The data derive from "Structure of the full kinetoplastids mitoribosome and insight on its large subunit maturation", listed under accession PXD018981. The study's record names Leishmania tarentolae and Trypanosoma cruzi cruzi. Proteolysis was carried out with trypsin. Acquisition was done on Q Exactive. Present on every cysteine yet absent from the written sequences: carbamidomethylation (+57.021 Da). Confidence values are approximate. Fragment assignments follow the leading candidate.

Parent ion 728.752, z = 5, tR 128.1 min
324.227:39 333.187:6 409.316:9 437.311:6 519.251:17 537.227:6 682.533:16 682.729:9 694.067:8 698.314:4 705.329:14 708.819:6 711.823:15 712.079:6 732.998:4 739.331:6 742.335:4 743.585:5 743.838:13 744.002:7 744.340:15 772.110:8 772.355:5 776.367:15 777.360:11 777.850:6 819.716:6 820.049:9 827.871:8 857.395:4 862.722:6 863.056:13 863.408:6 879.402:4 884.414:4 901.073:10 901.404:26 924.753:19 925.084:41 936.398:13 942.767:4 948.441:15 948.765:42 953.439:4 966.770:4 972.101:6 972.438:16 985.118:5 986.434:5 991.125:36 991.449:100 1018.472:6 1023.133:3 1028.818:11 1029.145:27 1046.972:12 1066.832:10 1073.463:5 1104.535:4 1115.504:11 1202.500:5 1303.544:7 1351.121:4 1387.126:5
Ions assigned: 333.187 [y3], 519.251 [y5], 705.329 [y6], 776.367 [y7], 936.398 [y8], 1073.463 [y9], 537.227 [y9^2+], 1202.500 [y10], 1303.544 [y11], 708.819 [y12^2+], 777.360 [y13^2+], 827.871 [y14^2+], 884.414 [y15^2+], 1018.472 [y17^2+], 1046.972 [y18^2+], 698.314 [y18^3+], 1115.504 [y19^2+], 744.002 [y19^3+], 819.716 [y21^3+], 862.722 [y22^3+], 1351.121 [y23^2+], 901.073 [y23^3+], 924.753 [y24^3+], 948.441 [y25^3+], 972.101 [y26^3+], 991.125 [y27^3+], 1028.818 [y28^3+], 324.227 [int. PLL], 437.311 [int. PLLI], 744.340 [y19^3+ M+1], 820.049 [y21^3+ M+1], 863.056 [y22^3+ M+1], 901.404 [y23^3+ M+1], 925.084 [y24^3+ M+1], 972.438 [y26^3+ M+1], 1029.145 [y28^3+ M+1]
Candidate sequences:
#1 TMPLLIGAAADENLHGMHLTHLTEHCAWGESAR (99%)
Modifications: only the fixed ones
Formula: C156H243N47O48S3
Backbone bonds with an ion: 23 of 32
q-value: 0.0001
Order not fixed by the main ion series: T1-L5, N13-L14, M17-H18, G29-E30, S31-R33